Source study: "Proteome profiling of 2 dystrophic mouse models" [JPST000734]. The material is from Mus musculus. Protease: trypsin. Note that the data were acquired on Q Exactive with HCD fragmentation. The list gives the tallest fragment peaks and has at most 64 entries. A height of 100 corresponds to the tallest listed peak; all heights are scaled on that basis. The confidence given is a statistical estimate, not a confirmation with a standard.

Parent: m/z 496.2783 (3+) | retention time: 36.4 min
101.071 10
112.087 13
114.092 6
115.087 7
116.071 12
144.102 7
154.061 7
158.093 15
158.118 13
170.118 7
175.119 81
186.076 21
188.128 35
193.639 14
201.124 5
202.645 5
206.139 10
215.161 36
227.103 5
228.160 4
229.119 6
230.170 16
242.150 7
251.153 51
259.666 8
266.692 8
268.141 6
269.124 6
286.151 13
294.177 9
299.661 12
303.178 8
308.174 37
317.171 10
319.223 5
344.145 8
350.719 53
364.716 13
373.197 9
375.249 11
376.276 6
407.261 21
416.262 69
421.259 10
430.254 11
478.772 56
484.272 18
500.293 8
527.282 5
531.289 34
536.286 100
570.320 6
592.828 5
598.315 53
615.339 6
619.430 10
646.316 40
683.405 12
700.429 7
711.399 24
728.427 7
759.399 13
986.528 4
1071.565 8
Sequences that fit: {"[TMT6plex]-RDNLIDDLQR": "almost certain"}
Mods: a TMT 6/10/11-plex tag on the N-terminus; Calculated mass: 1485.8102 Da; Precursor error: +1.9 ppm; Bonds covered: 9 of 9; Protein: Desmin (Des, P31001); Taxon: Mus musculus; Specificity: one end was not made by the enzyme; Order not shown by the fragments: none
Peak identities: 101.07 imm(Q); 112.09 imm(R-NH3); 158.09 y1-NH3; 175.12 y1; 193.64 b1^2; 201.12 internal ID-CO; 229.12 internal ID; 230.17 cleaved tag; 242.15 b2-H2O^2; 251.15 b2^2; 286.15 y2-NH3; 299.66 b3-NH3^2; 303.18 y2; 308.17 b3^2; 344.15 internal IDD; 364.72 b4^2; 416.26 y3; 421.26 b5^2; 478.77 b6^2; 484.27 b2-NH3; 527.28 b7-H2O^2; 531.29 y4; 536.29 b7^2; 592.83 b8^2; 598.32 b3-NH3; 615.34 b3; 646.32 y5; 700.43 a4; 711.40 b4-NH3; 728.43 b4; 759.40 y6; 986.53 y8; 1071.57 b7